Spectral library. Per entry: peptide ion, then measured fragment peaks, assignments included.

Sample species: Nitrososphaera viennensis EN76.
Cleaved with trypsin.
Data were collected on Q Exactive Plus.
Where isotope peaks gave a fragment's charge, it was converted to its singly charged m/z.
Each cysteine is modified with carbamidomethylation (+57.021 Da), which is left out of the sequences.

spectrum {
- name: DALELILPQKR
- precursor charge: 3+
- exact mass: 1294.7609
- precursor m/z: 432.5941
                  n                 m/z  Relative intensity          assignment
-------------------------------------------------------------------------------
                  1             528.325                 100                  y4
                  2             159.077                  72                  a2
                  3              98.985                  54
                  4             362.026                  52
                  5             243.134                  43              int LE
                  6             641.412                  40                  y5
                  7             215.139                  34           int LE-CO
                  8             187.072                  29                  b2
                  9             210.950                  23
                 10             361.025                  23
                 11             356.217                  21             int LEL
                 12             208.953                  18
                 13             754.489                  16                  y6
                 14             199.181                  15           int LI-CO
                 15             227.176                  15              int LI
                 16             175.119                  12                  y1
                 17             264.665                  10               y4 2+
                 18             434.291                   8               y7 2+
                 19             141.066                   6
                 20             360.027                   5
                 21             344.015                   5
                 22             157.134                   4
                 23             149.045                   4
                 24             222.909                   3
                 25             254.150                   3
                 26            1062.339                   3
                 27             300.155                   3                  b3
                 28              99.056                   3
                 29             146.756                   2
                 30             511.289                   2
                 31             380.748                   2
                 32             226.119                   2              int PQ
                 33             252.290                   2
                 34             322.918                   2
                 35             177.800                   2
                 36             219.569                   2
                 37             249.287                   2
                 38             118.036                   2
                 39             152.546                   2
}
P(correct): 99%

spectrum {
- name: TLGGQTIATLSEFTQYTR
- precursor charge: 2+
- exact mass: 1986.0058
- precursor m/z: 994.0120
                  n                 m/z  Relative intensity          assignment
-------------------------------------------------------------------------------
                  1            1316.649                 100                 y11
                  2            1245.611                  45                 y10
                  3            1031.479                  43                  y8
                  4            1530.780                  33                 y13
                  5            1429.732                  29                 y12
                  6            2287.114                  24
                  7             187.144                  19                  a2
                  8             439.228                  19                  y3
                  9             815.405                  12                  y6
                 10             540.277                  12              b6-H2O
                 11             215.139                  11                  b2
                 12             203.121                  10
                 13            1497.788                  10
                 14             944.446                  10                  y7
                 15             457.240                   9                  b5
                 16            1145.563                   9
                 17             653.360                   9              b7-H2O
                 18            1218.597                   8
                 19             326.145                   8
                 20            1772.890                   8                 y16
                 21            1298.641                   7             y11-H2O
                 22             668.336                   7                  y5
                 23             522.265                   7
                 24             243.109                   6             int GGQ
                 25             558.288                   6                  b6
                 26             344.158                   6            int GGQT
                 27             356.192                   6            int LGGQ
                 28             175.119                   6                  y1
                 29             567.287                   5                  y4
                 30             516.176                   5
                 31             231.116                   5
                 32             494.310                   5
                 33             412.219                   5
                 34             422.204                   5              y3-NH3
                 35             724.394                   4              b8-H2O
                 36             346.208                   4
                 37             635.351                   4
                 38            2678.284                   4
                 39             276.167                   4                  y2
                 40             260.087                   4
                 41            1375.677                   3
                 42             671.374                   3                  b7
                 43             523.253                   3
                 44            1376.154                   3
                 45            1296.627                   3
                 46             505.238                   3
                 47             429.245                   3                  a5
                 48             394.207                   3
                 49             284.172                   3
                 50             611.315                   2
                 51             311.172                   2              b4-H2O
                 52             825.444                   2              b9-H2O
                 53             246.126                   2
                 54             272.160                   2                  b3
                 55            2101.022                   2
                 56             287.136                   2             int GQT
                 57             643.376                   2                  a7
                 58             237.124                   2
                 59             608.342                   2
                 60             212.103                   2
                 61             528.276                   2
                 62             706.385                   2
                 63             510.266                   2
                 64             158.100                   2
}
P(correct): 99%

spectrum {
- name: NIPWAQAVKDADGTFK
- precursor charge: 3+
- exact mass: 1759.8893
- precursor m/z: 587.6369
                  n                 m/z  Relative intensity          assignment
-------------------------------------------------------------------------------
                  1             200.139                 100                  a2
                  2             199.181                  44
                  3            1533.779                  35                 y14
                  4            1147.635                  24
                  5             284.139                  20               y5 2+
                  6             183.113                  20
                  7             256.144                  20
                  8             129.102                  19              y1-H2O
                  9            1250.635                  16                 y12
                 10             125.071                  14
                 11             228.134                  14                  b2
                 12             355.177                  13             int PWA
                 13             155.118                  12
                 14             147.113                  12                  y1
                 15             881.432                  10                  y8
                 16             753.337                  10                  y7
                 17             554.272                  10           int PWAQA
                 18            1051.539                  10                 y10
                 19             227.175                  10
                 20             130.086                   9              y1-NH3
                 21             860.483                   9
                 22             766.917                   9
                 23             452.250                   8                  y4
                 24             294.181                   8                  y2
                 25             980.499                   8                  y9
                 26             625.824                   8              y12 2+
                 27            1060.602                   8
                 28             141.102                   7
                 29             273.119                   6
                 30             483.237                   5            int PWAQ
                 31             159.092                   5               imm W
                 32             719.355                   4
                 33             650.357                   4
                 34             688.381                   3
                 35            1162.567                   3             y11-NH3
                 36             731.415                   3
                 37             358.209                   3
                 38             214.119                   3
                 39             271.142                   3             int AQA
                 40             315.165                   2             int KDA
                 41             455.229                   2
                 42            1257.992                   2
                 43             653.339                   2          int PWAQAV
                 44             187.145                   2
                 45             287.172                   2
                 46            1111.574                   2
                 47            1082.522                   2
                 48             973.578                   2
                 49            1228.684                   1
                 50             169.134                   1
                 51             616.412                   1
                 52             361.186                   1
                 53             246.180                   1
                 54             223.310                   1
                 55             226.119                   1
                 56             325.186                   1                  b3
                 57             159.799                   1
                 58             157.669                   1
                 59             202.080                   1
                 60             355.219                   1
}
P(correct): 99%

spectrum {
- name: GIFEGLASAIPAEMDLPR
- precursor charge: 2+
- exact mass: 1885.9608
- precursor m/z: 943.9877
                  n                 m/z  Relative intensity          assignment
-------------------------------------------------------------------------------
                  1             928.456                 100                  y8
                  2            1270.644                  36                 y12
                  3            1199.615                  35                 y11
                  4             385.256                  25                  y3
                  5            1041.541                  24                  y9
                  6             334.138                  16             int FEG
                  7            1112.575                  12                 y10
                  8             272.171                   8                  y2
                  9            1440.762                   6                 y14
                 10             915.037                   5
                 11             277.117                   4              int FE
                 12            1042.560                   4
                 13             476.250                   3
                 14            1167.126                   3
                 15             631.326                   3                  y5
                 16             143.117                   3                  a2
                 17             181.096                   3
                 18             447.220                   3                  b4
                 19             357.179                   3
                 20             237.805                   3
                 21             172.446                   3
                 22             214.218                   2
}
P(correct): 99%